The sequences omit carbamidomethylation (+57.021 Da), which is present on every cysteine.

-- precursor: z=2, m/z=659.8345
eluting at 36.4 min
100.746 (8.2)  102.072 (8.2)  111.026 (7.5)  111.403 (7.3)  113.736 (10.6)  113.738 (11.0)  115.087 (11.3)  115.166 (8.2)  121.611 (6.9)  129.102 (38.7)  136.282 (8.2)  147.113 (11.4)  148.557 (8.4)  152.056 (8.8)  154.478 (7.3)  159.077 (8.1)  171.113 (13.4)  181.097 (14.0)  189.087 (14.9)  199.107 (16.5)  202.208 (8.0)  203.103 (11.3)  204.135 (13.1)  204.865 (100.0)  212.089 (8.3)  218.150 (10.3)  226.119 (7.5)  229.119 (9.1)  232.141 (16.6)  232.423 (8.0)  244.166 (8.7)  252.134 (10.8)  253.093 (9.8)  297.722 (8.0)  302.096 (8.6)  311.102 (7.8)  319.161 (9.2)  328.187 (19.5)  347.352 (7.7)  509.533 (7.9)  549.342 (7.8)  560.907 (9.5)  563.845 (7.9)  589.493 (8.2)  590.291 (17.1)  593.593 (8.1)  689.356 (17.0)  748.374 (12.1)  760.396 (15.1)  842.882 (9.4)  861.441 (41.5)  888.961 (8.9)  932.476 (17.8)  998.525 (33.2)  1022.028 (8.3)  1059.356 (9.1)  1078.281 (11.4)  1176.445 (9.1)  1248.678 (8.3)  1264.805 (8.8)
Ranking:
1. TSPTATAVVSGDGR, secure
PTMs: none
Share of listed intensity explained: 18%
Bond coverage: 7 of 13
Neutral mass: 1317.654 Da
Order not shown by the fragments: T1-S2, P3-T4, V9-D12, G13-R14
Labelled peaks: b2+ = 189.087, y2+ = 232.141, y6+ = 590.291, y7+ = 689.356, y8+ = 760.396, y9+ = 861.441, y10+ = 932.476

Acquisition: Proteins were cut into peptides with trypsin. The instrument used was Q Exactive.